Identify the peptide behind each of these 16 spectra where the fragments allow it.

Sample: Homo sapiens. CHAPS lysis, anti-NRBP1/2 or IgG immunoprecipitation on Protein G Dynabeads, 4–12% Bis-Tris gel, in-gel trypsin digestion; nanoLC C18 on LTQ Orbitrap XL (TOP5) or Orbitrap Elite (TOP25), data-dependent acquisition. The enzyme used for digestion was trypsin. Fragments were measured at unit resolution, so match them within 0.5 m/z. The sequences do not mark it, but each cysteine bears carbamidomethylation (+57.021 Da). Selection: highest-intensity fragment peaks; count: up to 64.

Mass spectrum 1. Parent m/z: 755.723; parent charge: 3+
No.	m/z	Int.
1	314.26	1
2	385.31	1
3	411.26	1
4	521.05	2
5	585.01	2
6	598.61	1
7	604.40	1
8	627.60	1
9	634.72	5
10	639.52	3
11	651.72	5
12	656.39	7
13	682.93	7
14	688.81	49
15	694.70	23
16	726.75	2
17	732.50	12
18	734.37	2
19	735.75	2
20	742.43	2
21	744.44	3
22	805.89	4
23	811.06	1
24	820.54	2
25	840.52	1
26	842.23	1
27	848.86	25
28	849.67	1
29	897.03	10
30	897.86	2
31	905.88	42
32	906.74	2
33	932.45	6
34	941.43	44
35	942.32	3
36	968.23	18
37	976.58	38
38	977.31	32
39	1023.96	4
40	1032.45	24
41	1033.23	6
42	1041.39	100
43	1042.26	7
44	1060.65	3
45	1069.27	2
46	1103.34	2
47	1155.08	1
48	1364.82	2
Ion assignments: 656.39: y(4), 634.72: y(9)++, 848.86: y(13)++, 905.88: y(14)++, 941.43: y(15)++, 976.58: y(16)++, 651.72: y(16)+++, 1041.39: y(17)++, 694.70: y(17)+++, 732.50: y(18)+++, 805.89: b(15)++, 1032.45: y(17)-H2O++ or y(17)-NH3++
Proposed peptide: ALEAANGELEVKIRDW(+31.99)YQK
ID confidence: high, 85%
Next best: another sequence or form (very low, 15%)
Modifications: dioxidation on W16 | Formula: C100H157N27O33 | Organism: Homo sapiens

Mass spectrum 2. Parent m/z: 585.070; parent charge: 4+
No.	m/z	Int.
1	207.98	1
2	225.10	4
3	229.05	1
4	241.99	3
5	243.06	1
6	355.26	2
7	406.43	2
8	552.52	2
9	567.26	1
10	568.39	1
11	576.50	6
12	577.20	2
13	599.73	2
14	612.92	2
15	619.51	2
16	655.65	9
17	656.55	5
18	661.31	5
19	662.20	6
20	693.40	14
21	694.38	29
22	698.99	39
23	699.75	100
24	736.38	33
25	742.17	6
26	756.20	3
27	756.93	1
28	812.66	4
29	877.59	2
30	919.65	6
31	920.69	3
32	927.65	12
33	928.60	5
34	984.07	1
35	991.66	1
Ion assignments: 756.20: y(12)++, 812.66: y(13)++, 927.65: y(15)++, 742.17: y(18)+++, 241.99: b(2), 693.40: y(17)-H2O+++, 736.38: y(18)-H2O+++, 225.10: b(2)-NH3, 655.65: y(10)++ or y(16)-H2O+++, 699.75: b(12)++ or y(17)+++
Proposed peptide: LQLETEIEALKEELLFM(+31.99)KK
ID confidence: moderate, 70%
Next best: another sequence or form (very low, 30%)

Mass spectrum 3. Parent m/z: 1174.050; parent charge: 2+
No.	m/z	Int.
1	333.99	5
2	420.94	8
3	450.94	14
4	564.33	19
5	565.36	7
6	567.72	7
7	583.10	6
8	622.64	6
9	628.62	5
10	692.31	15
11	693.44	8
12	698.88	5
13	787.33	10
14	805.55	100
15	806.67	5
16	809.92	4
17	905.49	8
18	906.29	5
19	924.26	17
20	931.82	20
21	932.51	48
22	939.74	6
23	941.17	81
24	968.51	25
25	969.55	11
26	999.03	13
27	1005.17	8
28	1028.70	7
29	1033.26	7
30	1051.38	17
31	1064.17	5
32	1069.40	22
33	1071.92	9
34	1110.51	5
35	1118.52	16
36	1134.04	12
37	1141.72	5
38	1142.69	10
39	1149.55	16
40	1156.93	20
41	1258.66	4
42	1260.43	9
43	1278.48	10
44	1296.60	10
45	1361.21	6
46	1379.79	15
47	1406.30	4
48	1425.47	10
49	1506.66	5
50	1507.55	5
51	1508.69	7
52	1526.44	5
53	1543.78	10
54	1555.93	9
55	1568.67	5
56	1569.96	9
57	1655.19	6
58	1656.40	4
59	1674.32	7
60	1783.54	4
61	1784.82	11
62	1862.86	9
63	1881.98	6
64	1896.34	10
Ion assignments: 450.94: y(3), 692.31: y(5), 805.55: y(6), 968.51: y(7), 1069.40: y(8), 1296.60: y(10), 1425.47: y(11), 1568.67: y(12), 941.17: y(15)++, 1071.92: y(17)++, 1051.38: b(9), 1278.48: b(11), 1379.79: b(12), 787.33: y(6)-H2O, 1862.86: y(15)-H2O, 333.99: b(3)-H2O, 905.49: b(8)-NH3, 1033.26: b(9)-H2O, 1260.43: b(11)-H2O, 564.33: y(4) or b(5), 693.44: y(5) isotope, 806.67: y(6) isotope, 969.55: y(7) isotope
Proposed peptide: GFFDPNTE(+14.02)ENLTYLQLM(+15.99)ER
ID confidence: moderate, 80%
Next best: GFFDPNTEE(+14.02)NLTYLQLM(+15.99)ER (very low, 5%)
The peaks do not settle the modification site.
Organism: Homo sapiens

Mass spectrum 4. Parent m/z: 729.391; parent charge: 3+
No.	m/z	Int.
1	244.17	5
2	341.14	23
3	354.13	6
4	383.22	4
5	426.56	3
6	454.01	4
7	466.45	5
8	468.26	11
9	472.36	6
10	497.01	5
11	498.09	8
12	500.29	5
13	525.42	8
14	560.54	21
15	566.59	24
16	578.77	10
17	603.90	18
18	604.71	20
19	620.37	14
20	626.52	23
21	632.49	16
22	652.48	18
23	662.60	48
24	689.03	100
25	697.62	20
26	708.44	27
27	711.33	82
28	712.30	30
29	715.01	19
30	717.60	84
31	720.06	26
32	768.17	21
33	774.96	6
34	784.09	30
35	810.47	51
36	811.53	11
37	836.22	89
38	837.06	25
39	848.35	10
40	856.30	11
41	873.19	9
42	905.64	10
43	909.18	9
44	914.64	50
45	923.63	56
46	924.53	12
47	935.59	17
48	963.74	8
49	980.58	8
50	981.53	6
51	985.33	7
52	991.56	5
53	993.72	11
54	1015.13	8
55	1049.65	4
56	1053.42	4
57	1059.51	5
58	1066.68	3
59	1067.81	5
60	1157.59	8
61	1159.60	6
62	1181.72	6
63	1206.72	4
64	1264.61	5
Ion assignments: 244.17: y(2), 341.14: y(3), 652.48: y(6), 810.47: y(8), 923.63: y(9), 980.58: y(10), 1067.81: y(11), 626.52: y(13)++, 784.09: y(15)++, 620.37: b(6), 935.59: b(8), 468.26: b(8)++, 560.54: b(10)++, 1206.72: b(11), 603.90: b(11)++, 632.49: b(12)++, 689.03: b(13)++, 768.17: b(15)++, 873.19: b(17)++, 905.64: y(9)-H2O, 1049.65: y(11)-H2O, 525.42: y(11)-H2O++, 774.96: y(15)-H2O++, 708.44: b(14)-H2O++, 914.64: b(18)-H2O++, 717.60: b(14)++ or b(7), 811.53: y(8) isotope, 924.53: y(9) isotope, 981.53: y(10) isotope
Proposed peptide: RPPTPAPW(+31.99)PSSGLGTPLTPPK
ID confidence: high, 85%
Next best: another sequence or form (very low, 15%)
Modifications: dioxidation on W8 | Formula: C100H156N26O29 | Organism: Homo sapiens

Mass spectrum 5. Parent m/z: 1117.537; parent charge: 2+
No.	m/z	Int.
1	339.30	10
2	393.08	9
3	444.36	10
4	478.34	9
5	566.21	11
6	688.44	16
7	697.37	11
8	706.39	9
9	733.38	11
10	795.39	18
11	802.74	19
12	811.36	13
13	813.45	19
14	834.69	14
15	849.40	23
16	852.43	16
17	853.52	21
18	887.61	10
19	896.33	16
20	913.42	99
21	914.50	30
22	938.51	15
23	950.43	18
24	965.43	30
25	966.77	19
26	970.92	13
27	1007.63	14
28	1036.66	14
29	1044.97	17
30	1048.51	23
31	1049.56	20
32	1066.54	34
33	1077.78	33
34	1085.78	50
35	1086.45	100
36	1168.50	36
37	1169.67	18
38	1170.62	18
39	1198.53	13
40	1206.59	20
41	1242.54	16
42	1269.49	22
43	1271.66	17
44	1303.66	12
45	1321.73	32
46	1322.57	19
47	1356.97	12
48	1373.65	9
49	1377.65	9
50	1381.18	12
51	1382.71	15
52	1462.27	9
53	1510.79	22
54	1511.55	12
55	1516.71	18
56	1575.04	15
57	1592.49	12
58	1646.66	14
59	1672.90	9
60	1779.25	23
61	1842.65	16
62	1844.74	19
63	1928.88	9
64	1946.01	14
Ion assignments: 913.42: y(8), 1168.50: y(11), 1269.49: y(12), 1382.71: y(13), 1510.79: y(15), 1928.88: y(19), 393.08: b(4), 852.43: b(9), 965.43: b(10), 1066.54: b(11), 1321.73: b(14), 1946.01: b(20), 896.33: y(8)-NH3, 706.39: b(7)-H2O, 1048.51: b(11)-H2O, 1303.66: b(14)-H2O, 914.50: y(8) isotope, 1169.67: y(11) isotope, 1322.57: b(14) isotope
Proposed peptide: (+26.02)-AHASPFSGALTPSAPP(+15.99)GPEMNR
ID confidence: very low, 20%
Next best: (+26.02)-AHASPFSGALTPSAPPGPEM(+15.99)NR (very low, 15%); another sequence or form (moderate, 65%)
The peaks do not settle the modification site.

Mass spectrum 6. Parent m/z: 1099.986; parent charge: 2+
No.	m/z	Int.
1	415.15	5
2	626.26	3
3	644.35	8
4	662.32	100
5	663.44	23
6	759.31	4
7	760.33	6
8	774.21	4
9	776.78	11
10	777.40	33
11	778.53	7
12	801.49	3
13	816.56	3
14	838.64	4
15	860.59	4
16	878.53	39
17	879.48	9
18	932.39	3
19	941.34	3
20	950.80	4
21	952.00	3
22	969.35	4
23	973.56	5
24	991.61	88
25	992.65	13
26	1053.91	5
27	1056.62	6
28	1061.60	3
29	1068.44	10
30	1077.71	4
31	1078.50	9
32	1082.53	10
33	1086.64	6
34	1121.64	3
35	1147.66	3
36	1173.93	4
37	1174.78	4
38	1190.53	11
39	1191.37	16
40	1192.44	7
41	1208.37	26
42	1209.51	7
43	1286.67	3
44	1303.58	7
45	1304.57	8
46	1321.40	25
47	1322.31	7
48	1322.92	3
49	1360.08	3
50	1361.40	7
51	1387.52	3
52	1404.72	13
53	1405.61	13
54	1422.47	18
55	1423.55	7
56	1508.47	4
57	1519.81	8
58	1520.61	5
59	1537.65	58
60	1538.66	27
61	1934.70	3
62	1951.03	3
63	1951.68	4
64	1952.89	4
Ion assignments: 662.32: y(6), 777.40: y(7), 878.53: y(8), 991.61: y(9), 941.34: y(16)++, 1208.37: b(10), 1321.40: b(11), 1422.47: b(12), 1537.65: b(13), 1951.68: b(17), 644.35: y(6)-H2O, 759.31: y(7)-H2O, 760.33: y(7)-NH3, 973.56: y(9)-H2O, 1086.64: y(10)-H2O, 415.15: b(4)-H2O, 1078.50: b(9)-NH3, 1190.53: b(10)-H2O, 1191.37: b(10)-NH3, 1303.58: b(11)-H2O, 1304.57: b(11)-NH3, 1404.72: b(12)-H2O, 1405.61: b(12)-NH3, 1519.81: b(13)-H2O, 1934.70: b(17)-NH3, 663.44: y(6) isotope, 778.53: y(7) isotope, 879.48: y(8) isotope, 992.65: y(9) isotope, 1192.44: b(10)-NH3 isotope, 1209.51: b(10) isotope, 1322.31: b(11) isotope, 1423.55: b(12) isotope, 1538.66: b(13) isotope
Proposed peptide: GLFDEEM(+15.99)NE(+14.02)ILTDPSDDTK
ID confidence: high, 85%
Next best: another sequence or form (very low, 15%)
Modifications: oxidation on M7 and methylation on E9 | Formula: C92H143N21O39S | Organism: Homo sapiens

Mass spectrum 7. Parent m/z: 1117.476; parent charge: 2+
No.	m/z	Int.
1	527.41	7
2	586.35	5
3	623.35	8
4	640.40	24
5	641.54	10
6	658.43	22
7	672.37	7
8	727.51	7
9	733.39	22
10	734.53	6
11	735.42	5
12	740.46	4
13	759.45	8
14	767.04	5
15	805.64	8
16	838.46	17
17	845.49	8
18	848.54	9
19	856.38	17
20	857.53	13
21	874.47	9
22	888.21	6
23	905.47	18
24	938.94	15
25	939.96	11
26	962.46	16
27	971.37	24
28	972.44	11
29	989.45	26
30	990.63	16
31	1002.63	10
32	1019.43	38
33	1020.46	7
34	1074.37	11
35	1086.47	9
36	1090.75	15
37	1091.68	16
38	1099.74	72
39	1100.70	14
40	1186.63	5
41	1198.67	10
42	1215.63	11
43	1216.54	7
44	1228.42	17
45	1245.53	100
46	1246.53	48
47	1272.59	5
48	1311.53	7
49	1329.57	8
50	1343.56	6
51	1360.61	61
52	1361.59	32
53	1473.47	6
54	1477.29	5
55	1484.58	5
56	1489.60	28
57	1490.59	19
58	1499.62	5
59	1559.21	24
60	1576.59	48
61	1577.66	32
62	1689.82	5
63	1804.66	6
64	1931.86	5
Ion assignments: none
Proposed peptide: no reliable match

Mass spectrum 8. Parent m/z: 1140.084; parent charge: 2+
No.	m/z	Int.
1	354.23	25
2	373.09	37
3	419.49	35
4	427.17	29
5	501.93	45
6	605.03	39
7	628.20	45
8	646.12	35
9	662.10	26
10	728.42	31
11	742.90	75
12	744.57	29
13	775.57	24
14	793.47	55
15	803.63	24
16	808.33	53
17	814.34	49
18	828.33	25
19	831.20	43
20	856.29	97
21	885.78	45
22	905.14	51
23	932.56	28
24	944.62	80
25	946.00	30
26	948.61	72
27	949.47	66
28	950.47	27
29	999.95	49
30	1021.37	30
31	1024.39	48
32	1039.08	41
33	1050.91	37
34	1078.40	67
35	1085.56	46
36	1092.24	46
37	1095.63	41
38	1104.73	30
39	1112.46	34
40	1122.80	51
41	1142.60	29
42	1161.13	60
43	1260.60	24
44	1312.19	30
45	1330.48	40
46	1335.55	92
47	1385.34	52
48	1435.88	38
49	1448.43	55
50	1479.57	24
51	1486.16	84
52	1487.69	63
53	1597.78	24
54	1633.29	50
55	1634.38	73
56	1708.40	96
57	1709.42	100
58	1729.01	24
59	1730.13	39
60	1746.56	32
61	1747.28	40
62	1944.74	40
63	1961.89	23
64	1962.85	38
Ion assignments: 646.12: y(5), 793.47: y(6), 1078.40: y(9), 1335.55: y(12), 1448.43: y(13), 373.09: b(4), 831.20: b(8), 944.62: b(9), 1330.48: b(13), 1961.89: b(19), 932.56: y(8)-NH3, 1729.01: b(17)-H2O, 803.63: a(8)
Proposed peptide: ISDGVVLFIDAAEGVM(+15.99)LNTE(+14.02)R
ID confidence: high, 85%
Next best: another sequence or form (very low, 15%)
Modifications: oxidation on M16 and methylation on E20 | Formula: C99H163N25O34S | Organism: Homo sapiens

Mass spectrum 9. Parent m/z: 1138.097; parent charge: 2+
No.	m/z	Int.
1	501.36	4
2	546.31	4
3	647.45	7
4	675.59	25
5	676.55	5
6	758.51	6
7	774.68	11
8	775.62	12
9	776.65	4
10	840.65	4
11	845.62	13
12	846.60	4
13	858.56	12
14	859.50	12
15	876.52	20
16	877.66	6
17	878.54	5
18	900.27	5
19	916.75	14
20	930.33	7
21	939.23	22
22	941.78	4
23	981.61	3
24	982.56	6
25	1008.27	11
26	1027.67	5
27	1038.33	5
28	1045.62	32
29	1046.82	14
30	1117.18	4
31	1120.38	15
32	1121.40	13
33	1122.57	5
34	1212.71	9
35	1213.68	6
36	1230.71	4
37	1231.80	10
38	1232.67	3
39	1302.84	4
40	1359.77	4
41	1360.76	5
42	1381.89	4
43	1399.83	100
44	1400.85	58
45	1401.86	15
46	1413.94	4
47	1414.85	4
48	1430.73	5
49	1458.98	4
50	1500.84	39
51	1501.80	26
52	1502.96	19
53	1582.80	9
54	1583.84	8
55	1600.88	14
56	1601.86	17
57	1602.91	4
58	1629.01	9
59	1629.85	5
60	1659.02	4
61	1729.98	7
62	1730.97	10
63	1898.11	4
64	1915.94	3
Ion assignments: none
Proposed peptide: not identified

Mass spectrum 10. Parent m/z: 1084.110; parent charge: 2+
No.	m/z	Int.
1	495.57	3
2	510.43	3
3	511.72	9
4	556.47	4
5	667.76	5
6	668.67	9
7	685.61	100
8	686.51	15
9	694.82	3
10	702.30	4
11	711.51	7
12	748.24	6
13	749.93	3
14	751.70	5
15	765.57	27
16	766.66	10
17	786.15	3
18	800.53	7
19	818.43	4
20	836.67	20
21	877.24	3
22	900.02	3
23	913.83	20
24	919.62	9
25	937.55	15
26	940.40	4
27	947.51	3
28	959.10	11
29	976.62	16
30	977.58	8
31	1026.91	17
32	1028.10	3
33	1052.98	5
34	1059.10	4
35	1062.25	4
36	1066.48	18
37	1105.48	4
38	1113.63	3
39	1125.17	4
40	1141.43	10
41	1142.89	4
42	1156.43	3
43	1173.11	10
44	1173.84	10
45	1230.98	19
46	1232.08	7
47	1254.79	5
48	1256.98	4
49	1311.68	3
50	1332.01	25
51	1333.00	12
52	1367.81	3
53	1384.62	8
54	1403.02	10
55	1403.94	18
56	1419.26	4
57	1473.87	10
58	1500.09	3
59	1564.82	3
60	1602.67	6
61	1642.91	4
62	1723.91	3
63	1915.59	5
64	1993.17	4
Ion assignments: 685.61: y(6), 800.53: y(7), 913.83: y(8), 1026.91: y(9), 1173.84: y(10), 1230.98: y(11), 1332.01: y(12), 1403.02: y(13), 702.30: y(13)++, 1473.87: y(14), 495.57: b(4), 694.82: b(6), 765.57: b(7), 836.67: b(8), 937.55: b(9), 1254.79: b(12), 1367.81: b(13), 1993.17: b(19), 668.67: y(6)-NH3, 919.62: b(9)-H2O, 976.62: b(10)-H2O, 686.51: y(6) isotope, 766.66: b(7) isotope, 977.58: b(10)-H2O isotope, 1028.10: y(9) isotope, 1232.08: y(11) isotope, 1333.00: y(12) isotope
Proposed peptide: (+26.02)-LLLEAQAATGFLLDPVKGER
ID confidence: high, 85%
Next best: another sequence or form (very low, 15%)
Modifications: an acetaldehyde adduct on the N-terminus | Organism: Homo sapiens

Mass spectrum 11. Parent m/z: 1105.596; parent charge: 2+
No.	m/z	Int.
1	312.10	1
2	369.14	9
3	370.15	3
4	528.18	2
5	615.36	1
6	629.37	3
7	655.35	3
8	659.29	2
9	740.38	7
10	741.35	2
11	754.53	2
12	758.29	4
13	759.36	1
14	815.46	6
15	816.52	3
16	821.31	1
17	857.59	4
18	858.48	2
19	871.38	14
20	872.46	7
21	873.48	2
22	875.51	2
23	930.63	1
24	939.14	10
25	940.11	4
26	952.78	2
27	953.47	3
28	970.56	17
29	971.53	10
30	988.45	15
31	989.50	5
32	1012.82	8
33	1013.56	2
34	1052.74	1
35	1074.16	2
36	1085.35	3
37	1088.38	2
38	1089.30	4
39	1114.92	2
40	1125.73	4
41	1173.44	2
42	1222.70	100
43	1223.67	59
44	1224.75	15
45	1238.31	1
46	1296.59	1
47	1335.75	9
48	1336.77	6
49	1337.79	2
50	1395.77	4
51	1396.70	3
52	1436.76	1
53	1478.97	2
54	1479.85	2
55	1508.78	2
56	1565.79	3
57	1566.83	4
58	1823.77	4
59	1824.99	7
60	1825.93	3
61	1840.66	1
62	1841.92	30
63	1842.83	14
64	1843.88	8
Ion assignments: 369.14: y(3), 629.37: y(5), 815.46: y(7), 1125.73: y(10), 1222.70: y(11), 1335.75: y(12), 740.38: y(13)++, 1565.79: y(14), 939.14: y(17)++, 1012.82: y(18)++, 875.51: b(8), 988.45: b(9), 1296.59: b(12), 1395.77: b(13), 1841.92: b(17), 970.56: b(9)-H2O, 1824.99: b(17)-NH3, 370.15: y(3) isotope, 816.52: y(7) isotope, 971.53: b(9)-H2O isotope, 989.50: b(9) isotope, 1223.67: y(11) isotope, 1336.77: y(12) isotope, 1396.70: b(13) isotope, 1825.93: b(17)-NH3 isotope, 1842.83: b(17) isotope
Proposed peptide: VSFPVDSE(+14.02)LPPNVSVFIPPR
ID confidence: moderate, 80%
Next best: VSFPVD(+14.02)SELPPNVSVFIPPR (very low, 5%)
The peaks do not settle the modification site.

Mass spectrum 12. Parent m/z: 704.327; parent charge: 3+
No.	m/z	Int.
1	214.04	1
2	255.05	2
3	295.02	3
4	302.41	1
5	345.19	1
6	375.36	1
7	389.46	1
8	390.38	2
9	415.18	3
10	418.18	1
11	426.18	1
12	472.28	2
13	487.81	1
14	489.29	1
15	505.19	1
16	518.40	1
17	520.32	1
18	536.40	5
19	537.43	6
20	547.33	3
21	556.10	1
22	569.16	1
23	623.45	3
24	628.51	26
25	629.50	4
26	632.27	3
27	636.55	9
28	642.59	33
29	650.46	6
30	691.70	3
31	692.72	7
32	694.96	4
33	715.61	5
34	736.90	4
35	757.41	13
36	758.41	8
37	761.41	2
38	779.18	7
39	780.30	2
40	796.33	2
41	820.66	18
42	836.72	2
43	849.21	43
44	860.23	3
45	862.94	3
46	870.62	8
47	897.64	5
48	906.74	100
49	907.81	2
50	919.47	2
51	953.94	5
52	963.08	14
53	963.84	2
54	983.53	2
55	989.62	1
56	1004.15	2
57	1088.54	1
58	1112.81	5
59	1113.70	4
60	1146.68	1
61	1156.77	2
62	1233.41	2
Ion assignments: 536.40: y(9)++, 636.55: y(11)++, 820.66: y(15)++, 849.21: y(16)++, 906.74: y(17)++, 963.08: y(18)++, 642.59: y(18)+++, 415.18: b(4), 472.28: b(5)
Proposed peptide: DALDGPAAEAEPE(+14.02)HSFDGLR
ID confidence: very low, 25%
Next best: DALDGPAAEAEPEHSFD(+14.02)GLR (very low, 10%); another sequence or form (moderate, 65%)
The peaks do not settle the modification site.

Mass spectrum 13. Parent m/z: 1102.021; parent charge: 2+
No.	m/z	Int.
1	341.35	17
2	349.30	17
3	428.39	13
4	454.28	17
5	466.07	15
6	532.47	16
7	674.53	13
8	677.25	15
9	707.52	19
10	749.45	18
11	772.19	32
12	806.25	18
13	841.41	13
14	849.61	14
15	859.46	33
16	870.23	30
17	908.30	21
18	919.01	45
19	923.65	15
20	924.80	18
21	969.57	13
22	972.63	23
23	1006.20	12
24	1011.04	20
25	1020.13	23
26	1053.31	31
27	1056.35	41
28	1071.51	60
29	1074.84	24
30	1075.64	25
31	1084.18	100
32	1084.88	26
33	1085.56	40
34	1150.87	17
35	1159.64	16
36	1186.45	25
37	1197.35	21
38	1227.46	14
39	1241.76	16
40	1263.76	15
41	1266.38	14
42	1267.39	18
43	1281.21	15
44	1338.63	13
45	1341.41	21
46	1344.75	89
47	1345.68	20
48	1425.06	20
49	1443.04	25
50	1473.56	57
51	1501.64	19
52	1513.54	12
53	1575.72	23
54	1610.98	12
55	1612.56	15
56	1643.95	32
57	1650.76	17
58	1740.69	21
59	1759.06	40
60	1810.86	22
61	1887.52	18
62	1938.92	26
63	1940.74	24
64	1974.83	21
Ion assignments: 349.30: y(3), 707.52: y(6), 1197.35: y(12), 1344.75: y(13), 1473.56: y(14), 1643.95: y(16), 859.46: b(8), 1338.63: b(13), 1610.98: b(16), 428.39: b(4)-H2O, 841.41: b(8)-H2O, 1263.76: b(12)-H2O, 1938.92: b(19)-NH3, 1345.68: y(13) isotope
Proposed peptide: TKSENGLEFTSSGSANTE(+14.02)TTK
ID confidence: very low, 35%
Next best: another sequence or form (moderate, 65%)

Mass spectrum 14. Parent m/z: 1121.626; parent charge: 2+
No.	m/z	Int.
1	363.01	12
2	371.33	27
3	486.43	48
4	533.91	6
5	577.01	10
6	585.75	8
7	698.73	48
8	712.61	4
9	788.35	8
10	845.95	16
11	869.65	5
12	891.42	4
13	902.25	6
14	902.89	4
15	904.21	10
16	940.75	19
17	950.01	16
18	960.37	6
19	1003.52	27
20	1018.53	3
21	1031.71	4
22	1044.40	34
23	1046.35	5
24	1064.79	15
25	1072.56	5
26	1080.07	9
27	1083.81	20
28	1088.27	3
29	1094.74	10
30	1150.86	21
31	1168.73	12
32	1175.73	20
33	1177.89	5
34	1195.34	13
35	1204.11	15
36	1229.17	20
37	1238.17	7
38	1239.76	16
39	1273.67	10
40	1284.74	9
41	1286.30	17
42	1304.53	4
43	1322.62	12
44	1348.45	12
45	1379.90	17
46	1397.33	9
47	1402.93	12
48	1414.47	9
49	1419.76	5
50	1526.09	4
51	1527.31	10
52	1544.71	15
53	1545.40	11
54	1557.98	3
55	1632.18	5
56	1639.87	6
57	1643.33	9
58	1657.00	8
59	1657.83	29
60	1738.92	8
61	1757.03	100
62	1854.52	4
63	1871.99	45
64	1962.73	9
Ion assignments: 371.33: y(3), 486.43: y(4), 698.73: y(6), 1003.52: y(9), 1273.67: y(12), 950.01: y(18)++, 1168.73: b(12), 1239.76: b(13), 1544.71: b(16), 1657.83: b(17), 1757.03: b(18), 1871.99: b(19), 940.75: y(18)-H2O++, 1150.86: b(12)-H2O, 1322.62: b(14)-H2O, 1379.90: b(15)-H2O, 1639.87: b(17)-H2O, 1738.92: b(18)-H2O
Proposed peptide: ATTAALLLE(+14.02)AQAATGFLVDPVR
ID confidence: very low, 35%
Next best: another sequence or form (moderate, 65%)

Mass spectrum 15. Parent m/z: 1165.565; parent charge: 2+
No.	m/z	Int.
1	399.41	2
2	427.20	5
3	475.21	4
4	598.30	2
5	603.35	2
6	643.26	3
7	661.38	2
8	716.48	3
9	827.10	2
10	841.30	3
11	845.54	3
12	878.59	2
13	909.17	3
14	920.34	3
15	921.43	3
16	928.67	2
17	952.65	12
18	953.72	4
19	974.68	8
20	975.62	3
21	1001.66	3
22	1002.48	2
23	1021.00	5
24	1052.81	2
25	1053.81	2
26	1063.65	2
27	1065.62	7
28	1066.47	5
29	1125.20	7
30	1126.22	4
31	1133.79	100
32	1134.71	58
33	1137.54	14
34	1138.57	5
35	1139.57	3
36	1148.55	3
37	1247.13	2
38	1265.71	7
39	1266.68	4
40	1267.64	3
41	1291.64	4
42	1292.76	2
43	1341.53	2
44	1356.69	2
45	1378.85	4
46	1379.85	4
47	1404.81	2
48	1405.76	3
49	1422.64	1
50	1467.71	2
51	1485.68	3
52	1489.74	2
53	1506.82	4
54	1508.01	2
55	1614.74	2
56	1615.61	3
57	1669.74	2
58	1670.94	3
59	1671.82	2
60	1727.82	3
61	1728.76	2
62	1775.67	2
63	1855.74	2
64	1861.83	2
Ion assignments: 475.21: y(5), 603.35: y(6), 716.48: y(7), 845.54: y(8), 974.68: y(9), 1137.54: y(10), 1265.71: y(11), 1378.85: y(12), 1506.82: y(13), 909.17: y(15)++, 952.65: y(16)++, 1052.81: y(18)++, 427.20: b(4), 661.38: b(6), 1065.62: b(9), 1356.69: b(11), 1485.68: b(12), 1614.74: b(13), 1727.82: b(14), 643.26: b(6)-H2O, 1467.71: b(12)-H2O, 975.62: y(9) isotope, 1066.47: b(9) isotope, 1138.57: y(10) isotope, 1266.68: y(11) isotope, 1379.85: y(12) isotope, 1508.01: y(13) isotope, 1615.61: b(13) isotope, 1728.76: b(14) isotope
Proposed peptide: (+26.02)-AEAESM(+15.99)YQIKYEELQSLAGK
ID confidence: high, 90%
Modifications: an acetaldehyde adduct on the N-terminus and oxidation on M6 | Organism: Homo sapiens

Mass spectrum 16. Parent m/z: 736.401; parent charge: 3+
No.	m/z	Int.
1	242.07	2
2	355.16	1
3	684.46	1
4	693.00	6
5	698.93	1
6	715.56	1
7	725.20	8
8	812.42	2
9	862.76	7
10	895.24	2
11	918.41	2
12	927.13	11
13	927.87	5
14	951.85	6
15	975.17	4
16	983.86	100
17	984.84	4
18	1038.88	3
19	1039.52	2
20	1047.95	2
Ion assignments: 862.76: y(14)++, 927.13: y(15)++, 983.86: y(16)++, 242.07: b(2), 355.16: b(3)
Proposed peptide: LQLETEIEALKEE(+14.02)LLFM(+15.99)K
ID confidence: very low, 10%
Next best: LQLETEIE(+14.02)ALKEELLFM(+15.99)K (very low, 10%); LQLETEIEALKE(+14.02)ELLFM(+15.99)K (very low, 10%); LQLETE(+14.02)IEALKEELLFM(+15.99)K (very low, 10%); another sequence or form (low, 60%)
The peaks do not settle the modification site.